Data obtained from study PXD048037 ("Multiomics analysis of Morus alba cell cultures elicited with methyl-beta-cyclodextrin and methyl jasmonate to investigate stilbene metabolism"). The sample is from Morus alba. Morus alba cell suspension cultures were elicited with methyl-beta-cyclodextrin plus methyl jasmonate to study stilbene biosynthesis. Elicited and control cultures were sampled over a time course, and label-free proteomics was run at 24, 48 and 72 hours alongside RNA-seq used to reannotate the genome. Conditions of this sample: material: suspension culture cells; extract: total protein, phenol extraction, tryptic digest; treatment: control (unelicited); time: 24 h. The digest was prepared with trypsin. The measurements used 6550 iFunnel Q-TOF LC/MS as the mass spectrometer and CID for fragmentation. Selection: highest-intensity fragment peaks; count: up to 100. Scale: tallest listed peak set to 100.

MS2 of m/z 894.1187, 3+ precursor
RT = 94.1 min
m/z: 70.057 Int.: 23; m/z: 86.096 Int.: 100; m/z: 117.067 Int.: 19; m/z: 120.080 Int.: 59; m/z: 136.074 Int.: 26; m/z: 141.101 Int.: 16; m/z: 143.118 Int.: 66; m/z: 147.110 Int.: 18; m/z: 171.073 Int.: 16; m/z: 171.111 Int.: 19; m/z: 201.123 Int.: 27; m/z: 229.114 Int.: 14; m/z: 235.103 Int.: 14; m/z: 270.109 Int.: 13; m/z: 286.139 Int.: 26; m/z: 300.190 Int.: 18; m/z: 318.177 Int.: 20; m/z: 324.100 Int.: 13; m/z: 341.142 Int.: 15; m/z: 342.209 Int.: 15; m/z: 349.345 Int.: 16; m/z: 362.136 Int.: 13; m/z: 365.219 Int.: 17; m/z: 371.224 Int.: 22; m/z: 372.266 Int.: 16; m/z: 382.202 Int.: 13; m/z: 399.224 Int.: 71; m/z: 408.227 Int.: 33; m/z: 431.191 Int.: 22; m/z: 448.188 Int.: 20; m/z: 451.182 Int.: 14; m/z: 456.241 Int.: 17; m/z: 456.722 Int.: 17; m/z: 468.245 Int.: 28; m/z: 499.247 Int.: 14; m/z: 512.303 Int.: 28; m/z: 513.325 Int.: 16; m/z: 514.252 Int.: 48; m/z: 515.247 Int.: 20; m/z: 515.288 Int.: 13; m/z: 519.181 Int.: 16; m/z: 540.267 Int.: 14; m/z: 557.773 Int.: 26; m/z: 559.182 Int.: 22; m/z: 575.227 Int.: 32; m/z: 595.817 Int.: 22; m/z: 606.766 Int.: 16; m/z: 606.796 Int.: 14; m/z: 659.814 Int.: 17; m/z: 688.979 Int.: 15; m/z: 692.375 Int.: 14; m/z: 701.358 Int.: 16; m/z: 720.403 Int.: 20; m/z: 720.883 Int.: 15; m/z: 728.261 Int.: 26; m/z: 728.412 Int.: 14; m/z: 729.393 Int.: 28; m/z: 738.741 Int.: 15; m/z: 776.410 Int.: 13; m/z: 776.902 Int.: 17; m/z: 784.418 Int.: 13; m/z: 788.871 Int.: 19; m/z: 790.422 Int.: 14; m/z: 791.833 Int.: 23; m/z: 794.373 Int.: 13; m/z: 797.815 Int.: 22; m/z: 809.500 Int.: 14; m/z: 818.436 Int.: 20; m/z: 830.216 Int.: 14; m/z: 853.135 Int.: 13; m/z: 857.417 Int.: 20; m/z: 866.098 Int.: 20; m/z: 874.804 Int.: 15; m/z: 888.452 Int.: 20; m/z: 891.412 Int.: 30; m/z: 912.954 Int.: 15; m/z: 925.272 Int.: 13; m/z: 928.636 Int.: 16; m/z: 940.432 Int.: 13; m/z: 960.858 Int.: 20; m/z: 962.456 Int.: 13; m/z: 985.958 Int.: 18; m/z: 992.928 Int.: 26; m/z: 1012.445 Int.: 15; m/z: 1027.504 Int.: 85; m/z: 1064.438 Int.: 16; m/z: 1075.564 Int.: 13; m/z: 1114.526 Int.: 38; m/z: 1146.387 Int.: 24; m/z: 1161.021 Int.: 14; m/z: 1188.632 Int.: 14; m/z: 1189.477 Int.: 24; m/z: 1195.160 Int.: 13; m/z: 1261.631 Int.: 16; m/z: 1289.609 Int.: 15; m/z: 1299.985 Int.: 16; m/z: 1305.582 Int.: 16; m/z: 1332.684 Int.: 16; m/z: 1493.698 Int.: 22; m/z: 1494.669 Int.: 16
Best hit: AVDLLYDTALISSGFSPDSPAELGNK, probability 90%
Error: +2.4 ppm
Intensity explained: 36%
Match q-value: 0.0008
Protein match: Endoplasmin-like protein (L484_026500, W9QZ15)
Position in protein: 730-755
Precursor neutral mass: 2679.334 Da
Interpreted peaks:
ion	m/z
y1	147.110
y3	318.177
y10	1027.504
y10++	514.252
y11	1114.526
y11++	557.773
y12	1261.631
y13++	659.814
b2	171.111
b3	286.139
b4	399.224
b5	512.303
b10	1075.564
b11	1188.632
y9-H2O++	456.722
y16-H2O++	794.373
a2	143.118
parent-NH3+++	888.452
internal YDTA	451.182
internal PAELG	468.245
imm(L/I)	86.096
imm(F)	120.080
imm(Y)	136.074